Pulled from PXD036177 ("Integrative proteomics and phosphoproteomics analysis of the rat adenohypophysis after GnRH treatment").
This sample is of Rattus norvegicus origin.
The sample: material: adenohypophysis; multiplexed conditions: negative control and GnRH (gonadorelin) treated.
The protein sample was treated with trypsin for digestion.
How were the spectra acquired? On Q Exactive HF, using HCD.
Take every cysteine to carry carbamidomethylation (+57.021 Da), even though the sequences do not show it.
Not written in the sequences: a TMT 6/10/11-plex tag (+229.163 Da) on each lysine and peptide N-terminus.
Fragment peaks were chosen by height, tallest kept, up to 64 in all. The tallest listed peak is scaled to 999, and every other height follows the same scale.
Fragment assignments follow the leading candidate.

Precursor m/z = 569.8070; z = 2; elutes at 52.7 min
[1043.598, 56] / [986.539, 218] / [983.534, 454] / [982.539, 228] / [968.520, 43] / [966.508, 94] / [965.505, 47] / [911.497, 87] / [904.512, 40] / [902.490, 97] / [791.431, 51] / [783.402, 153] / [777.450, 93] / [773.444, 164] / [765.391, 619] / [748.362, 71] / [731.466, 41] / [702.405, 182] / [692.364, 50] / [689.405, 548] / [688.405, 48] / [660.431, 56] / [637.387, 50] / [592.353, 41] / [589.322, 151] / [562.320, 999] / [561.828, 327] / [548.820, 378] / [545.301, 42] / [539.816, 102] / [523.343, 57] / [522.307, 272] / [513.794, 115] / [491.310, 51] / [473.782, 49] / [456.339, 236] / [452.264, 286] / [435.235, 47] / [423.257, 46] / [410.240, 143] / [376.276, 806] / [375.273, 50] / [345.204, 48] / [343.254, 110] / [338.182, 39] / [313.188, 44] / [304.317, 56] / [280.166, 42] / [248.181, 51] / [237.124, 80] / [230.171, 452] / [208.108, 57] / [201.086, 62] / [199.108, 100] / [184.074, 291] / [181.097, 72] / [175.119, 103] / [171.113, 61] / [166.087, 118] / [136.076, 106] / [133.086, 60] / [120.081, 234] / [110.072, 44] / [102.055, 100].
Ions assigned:
m/z 102.055: E immonium
m/z 120.081: F immonium
m/z 166.087: y1
m/z 230.171: tag ion
m/z 237.124: y2
m/z 589.322: b3
m/z 702.405: b4
m/z 773.444: b5
m/z 902.490: b6
Candidate: DMLLAEAF - probable
Modified residues: only the fixed ones | Formula: C49[13C]4H84N9[15N]O15S | Monoisotopic mass: 1137.5943 Da | Precursor mass error: +4.5 ppm | Bond coverage: 5 of 7 | From protein: Unconventional myosin-XVIIIa (Myo18a, D3ZFD0) | Protein positions: 1479-1486 | Organism: Rattus norvegicus | Measured neutral mass: 1137.599 Da | Order not shown by the fragments: D1-L3